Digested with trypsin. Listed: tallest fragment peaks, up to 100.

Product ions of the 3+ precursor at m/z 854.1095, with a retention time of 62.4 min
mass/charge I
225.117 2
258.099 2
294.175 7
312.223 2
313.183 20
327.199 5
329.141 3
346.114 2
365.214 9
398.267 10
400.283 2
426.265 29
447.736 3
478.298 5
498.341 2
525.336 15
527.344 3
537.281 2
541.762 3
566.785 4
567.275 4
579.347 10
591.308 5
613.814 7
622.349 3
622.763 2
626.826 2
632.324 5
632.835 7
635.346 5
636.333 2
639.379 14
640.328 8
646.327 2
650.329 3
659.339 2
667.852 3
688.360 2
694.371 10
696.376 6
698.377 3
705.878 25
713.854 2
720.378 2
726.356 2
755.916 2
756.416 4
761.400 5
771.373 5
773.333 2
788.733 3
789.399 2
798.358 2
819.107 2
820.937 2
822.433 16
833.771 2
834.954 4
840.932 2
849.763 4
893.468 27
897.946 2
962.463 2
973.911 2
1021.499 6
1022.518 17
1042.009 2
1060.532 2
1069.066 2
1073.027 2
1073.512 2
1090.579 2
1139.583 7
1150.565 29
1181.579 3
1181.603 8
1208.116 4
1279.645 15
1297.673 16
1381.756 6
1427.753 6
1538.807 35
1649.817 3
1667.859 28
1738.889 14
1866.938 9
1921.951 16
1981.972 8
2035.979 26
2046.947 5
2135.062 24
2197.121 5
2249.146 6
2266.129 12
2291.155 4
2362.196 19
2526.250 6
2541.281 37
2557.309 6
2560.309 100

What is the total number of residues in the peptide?
A total of 24 residues.

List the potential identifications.
VVNIVNGADKESALQEAQDTLAFK
Reliability: 99%

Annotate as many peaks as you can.
2560.309: p; 1538.807: b15; 426.265: b4; 1150.565: y10; 1667.859: b16; 893.468: y8; 2035.979: y19; 705.878: b14^2+; 2135.062: y20; 313.183: b3; 2362.196: y22; 1022.518: y9; 1297.673: b13; 822.433: y7; 1921.951: y18; 525.336: b5; 1279.645: b13-18; 639.379: b6; 1738.889: b17; 579.347: y5; 694.371: y6; 365.214: y3; 1866.938: b18; 1981.972: b19; 640.328: b13-18^2+; 1181.603: y22^2+; 294.175: y2; 613.814: b12^2+; 1139.583: b11; 2249.146: b22-18; 632.324: y11^2+; 478.298: y4; 327.199: VNI internal; 761.400: b15-17^2+; 566.785: y10-18^2+; 567.275: y10-17^2+; 1649.817: b16-18; 329.141: QEA internal; 667.852: y12^2+; 622.349: b6-17; 1042.009: b20^2+; 659.339: y12-17^2+